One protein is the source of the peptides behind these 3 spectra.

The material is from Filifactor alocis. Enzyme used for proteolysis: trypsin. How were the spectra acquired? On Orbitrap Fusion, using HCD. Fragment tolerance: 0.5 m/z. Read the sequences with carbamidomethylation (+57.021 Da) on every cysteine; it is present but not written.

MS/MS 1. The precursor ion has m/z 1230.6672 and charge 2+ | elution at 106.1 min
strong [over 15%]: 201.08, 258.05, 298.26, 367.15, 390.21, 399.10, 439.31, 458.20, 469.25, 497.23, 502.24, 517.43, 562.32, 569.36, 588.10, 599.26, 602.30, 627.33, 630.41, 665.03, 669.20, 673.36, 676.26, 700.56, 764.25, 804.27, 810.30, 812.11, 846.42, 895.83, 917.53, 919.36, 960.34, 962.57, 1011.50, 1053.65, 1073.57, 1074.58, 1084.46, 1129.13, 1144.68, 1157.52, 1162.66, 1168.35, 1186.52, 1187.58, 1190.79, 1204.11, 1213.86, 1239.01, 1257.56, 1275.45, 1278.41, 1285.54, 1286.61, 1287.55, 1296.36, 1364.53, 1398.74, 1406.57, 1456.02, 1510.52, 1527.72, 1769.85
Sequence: GIQTQYLEEIVLLNSELQLEK
Estimated probability: 0.99
Peak identities: 960.34 -> y8, 1186.52 -> y10, 1073.57 -> y9, 1285.54 -> y11, 1286.61 -> y11 13C, 1074.58 -> y9 13C, 1187.58 -> y10 13C, 673.36 -> b6-H2O, 630.41 -> y5, 764.25 -> y13(2+), 1769.85 -> y15, 846.42 -> y7, 1398.74 -> y12, 1527.72 -> y13, 517.43 -> y4, 804.27 -> b7, 1157.52 -> b10-H2O

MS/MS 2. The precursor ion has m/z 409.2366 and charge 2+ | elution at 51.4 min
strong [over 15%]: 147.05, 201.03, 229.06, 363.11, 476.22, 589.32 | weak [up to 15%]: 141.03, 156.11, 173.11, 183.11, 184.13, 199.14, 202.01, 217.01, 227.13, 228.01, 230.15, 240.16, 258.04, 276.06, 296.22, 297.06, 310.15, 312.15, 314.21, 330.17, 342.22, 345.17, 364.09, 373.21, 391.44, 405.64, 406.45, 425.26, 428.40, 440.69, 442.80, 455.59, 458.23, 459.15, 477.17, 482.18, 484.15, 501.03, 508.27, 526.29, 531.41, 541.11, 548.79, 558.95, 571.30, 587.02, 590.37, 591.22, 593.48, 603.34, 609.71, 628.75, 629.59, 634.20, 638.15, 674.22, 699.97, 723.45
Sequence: DLILSEK
Estimated probability: 0.98
Peak identities: 201.03 -> a2, 589.32 -> y5, 476.22 -> y4, 363.11 -> y3, 229.06 -> b2, 147.05 -> y1, 590.37 -> y5 13C, 477.17 -> y4 13C, 276.06 -> y2, 258.04 -> y2-H2O, 364.09 -> y3 13C, 458.23 -> y4-H2O, 314.21 -> a3, 571.30 -> y5-H2O, 345.17 -> y3-H2O, 342.22 -> b3

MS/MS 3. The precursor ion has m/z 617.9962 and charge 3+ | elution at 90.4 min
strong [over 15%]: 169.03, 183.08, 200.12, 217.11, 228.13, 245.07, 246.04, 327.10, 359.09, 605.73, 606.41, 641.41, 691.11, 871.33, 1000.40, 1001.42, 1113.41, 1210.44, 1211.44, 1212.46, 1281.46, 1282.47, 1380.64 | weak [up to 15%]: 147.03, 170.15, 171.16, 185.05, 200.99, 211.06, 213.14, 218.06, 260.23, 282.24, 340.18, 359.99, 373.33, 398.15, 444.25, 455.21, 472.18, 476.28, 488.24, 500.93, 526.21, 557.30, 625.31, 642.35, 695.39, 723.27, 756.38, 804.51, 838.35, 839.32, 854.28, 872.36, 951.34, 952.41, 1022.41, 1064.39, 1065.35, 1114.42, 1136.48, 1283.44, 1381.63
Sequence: LMNIVAPIEDMHDILK
Estimated probability: 0.99
Peak identities: 217.11 -> a2, 605.73 -> y10(2+), 1210.44 -> y10, 641.41 -> y11(2+), 1211.44 -> y10 13C, 359.09 -> b3, 1281.46 -> y11, 245.07 -> b2, 1000.40 -> y8, 691.11 -> y12(2+), 1380.64 -> y12, 1282.47 -> y11 13C, 1113.41 -> y9, 1001.42 -> y8 13C, 871.33 -> y7, 756.38 -> y6, 444.25 -> a4, 147.03 -> y1, 625.31 -> y5, 1114.42 -> y9 13C, 359.99 -> b3 13C, 260.23 -> y2, 373.33 -> y3, 1381.63 -> y12 13C, 488.24 -> y4, 557.30 -> y9(2+), 854.28 -> y7-NH3, 500.93 -> y8(2+), 872.36 -> y7 13C, 472.18 -> b4, 804.51 -> y14(2+)

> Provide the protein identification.
V-type ATPase 116kDa subunit family protein (HMPREF0389_01297, D6GT59).

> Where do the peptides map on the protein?
LMNIVAPIEDMHDILK (8-23), DLILSEK (24-30), GIQTQYLEEIVLLNSELQLEK (259-279).

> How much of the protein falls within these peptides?
The peptides cover 44 of the 658 residues, i.e. 7%.